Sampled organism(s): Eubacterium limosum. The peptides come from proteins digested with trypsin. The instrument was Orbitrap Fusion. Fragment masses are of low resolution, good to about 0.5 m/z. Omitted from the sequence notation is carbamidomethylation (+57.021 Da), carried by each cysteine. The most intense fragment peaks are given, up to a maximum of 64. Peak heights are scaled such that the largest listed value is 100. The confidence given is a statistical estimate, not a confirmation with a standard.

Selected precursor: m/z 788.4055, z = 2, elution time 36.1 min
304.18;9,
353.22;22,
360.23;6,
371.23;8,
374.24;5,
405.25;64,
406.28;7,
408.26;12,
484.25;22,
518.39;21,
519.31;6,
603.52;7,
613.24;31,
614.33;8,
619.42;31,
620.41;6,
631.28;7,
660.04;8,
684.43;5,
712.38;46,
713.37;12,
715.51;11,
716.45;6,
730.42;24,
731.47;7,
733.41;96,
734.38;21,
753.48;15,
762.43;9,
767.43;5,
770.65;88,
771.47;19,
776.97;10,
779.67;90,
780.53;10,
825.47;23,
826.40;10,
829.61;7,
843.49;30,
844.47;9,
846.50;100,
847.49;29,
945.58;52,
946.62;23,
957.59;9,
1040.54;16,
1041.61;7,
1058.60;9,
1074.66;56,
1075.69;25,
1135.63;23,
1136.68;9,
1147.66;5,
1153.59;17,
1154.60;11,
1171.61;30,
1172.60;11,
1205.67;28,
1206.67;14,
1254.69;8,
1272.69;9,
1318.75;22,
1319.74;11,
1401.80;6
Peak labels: {"y2+": 304.18, "y3+": 405.25, "y4+": 518.39, "y5+": 619.42, "y6+": 733.41, "y7+": 846.50, "y8+": 945.58, "y9+": 1074.66, "y10+": 1205.67, "y11+": 1318.75, "y11++": 660.04, "b3+": 371.23, "b5+": 631.28, "b6+": 730.42, "b7+": 843.49, "b8+": 957.59, "b9+": 1058.60, "b10+": 1171.61, "b11+": 1272.69, "b12+": 1401.80, "y7-NH3+": 829.61, "b3-H2O+": 353.22, "b4-H2O+": 484.25, "b5-H2O+": 613.24, "b6-H2O+": 712.38, "b7-H2O+": 825.47, "b9-H2O+": 1040.54, "b10-H2O+": 1153.59, "b11-H2O+": 1254.69, "prec-H2O++": 779.67, "y3+ isotope": 406.28, "y4+ isotope": 519.31, "y5+ isotope": 620.41, "b6+ isotope": 731.47, "y6+ isotope": 734.38, "b7+ isotope": 844.47, "y7+ isotope": 847.49, "y8+ isotope": 946.62, "y9+ isotope": 1075.69, "b10+ isotope": 1172.60, "y10+ isotope": 1206.67, "y11+ isotope": 1319.74}
Matches:
1) EQLMEVLNTLTER: 99%
Mods: none
Monoisotopic mass: 1574.7974 Da
Precursor error: -0.6 ppm
Matched intensity: 78%
Backbone bonds with an ion: 11 of 12
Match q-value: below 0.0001
Species: Eubacterium limosum
Order taken from the database: E1-Q2